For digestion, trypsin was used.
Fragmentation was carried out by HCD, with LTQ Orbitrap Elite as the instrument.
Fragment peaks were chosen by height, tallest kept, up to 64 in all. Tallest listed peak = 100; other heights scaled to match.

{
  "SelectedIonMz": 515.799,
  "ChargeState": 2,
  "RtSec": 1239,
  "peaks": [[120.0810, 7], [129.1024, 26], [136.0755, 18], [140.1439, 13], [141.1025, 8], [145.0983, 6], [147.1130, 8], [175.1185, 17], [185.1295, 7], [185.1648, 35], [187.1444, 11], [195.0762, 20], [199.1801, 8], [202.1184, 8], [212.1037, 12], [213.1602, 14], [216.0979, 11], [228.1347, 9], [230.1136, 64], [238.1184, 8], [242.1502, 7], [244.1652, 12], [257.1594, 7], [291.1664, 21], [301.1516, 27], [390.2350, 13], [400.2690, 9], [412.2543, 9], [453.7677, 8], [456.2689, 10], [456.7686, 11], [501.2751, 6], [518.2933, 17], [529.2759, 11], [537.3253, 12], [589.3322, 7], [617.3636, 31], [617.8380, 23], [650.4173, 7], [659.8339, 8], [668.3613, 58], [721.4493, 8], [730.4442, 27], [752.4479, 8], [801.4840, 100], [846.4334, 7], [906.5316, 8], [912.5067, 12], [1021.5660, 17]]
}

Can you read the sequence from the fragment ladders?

Charge 2+ and m/z 515.799 put the neutral mass of the precursor at 1029.583 Da.

y series (read from the C-terminus; start 19.018, water plus a proton):
y1 147.1130: +128.0952 = K
y3 291.1664: +144.0534 = a mass that would fit G + S
y4 390.2350: +99.0686 = V
y5 518.2933: +128.0583 = Q
y6 617.3636: +99.0703 = V
y7 730.4442: +113.0806 = L/I
y8 801.4840: +71.0398 = A
Remaining mass between the last y ion and MH+: 229.11 = a mass that would fit Q + T

b ions in order from the N-terminus, measured from a proton (1.007):
b2 230.1136: +229.1063 = a mass that would fit Q + T
b3 301.1516: +71.0380 = A

Putting the steps together: (229.1063 Da)ALVQV(144.0534 Da)K. This is not a full sequence. Leu and Ile weigh the same, so both are written L.

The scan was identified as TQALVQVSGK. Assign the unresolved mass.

Gap 229.1063 -> TQ (229.106)
Gap 144.0534 -> SG (144.053)
The peptide's calculated mass is 1029.582 Da.

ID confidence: 0.99
Matched peaks: y1-H2O 129.10, y1 147.11, AL internal 185.13, LV-CO internal 185.16, a2 202.12, b2-H2O 212.10, LV internal 213.16, VQ internal 228.13, b2 230.11, y3 291.17, b3 301.15, y4 390.24, QALV internal 412.25, y9-H2O(2+) 456.27, y9-H2O(2+) iso1 456.77, y5 518.29, y6 617.36, y7 730.44, y8 801.48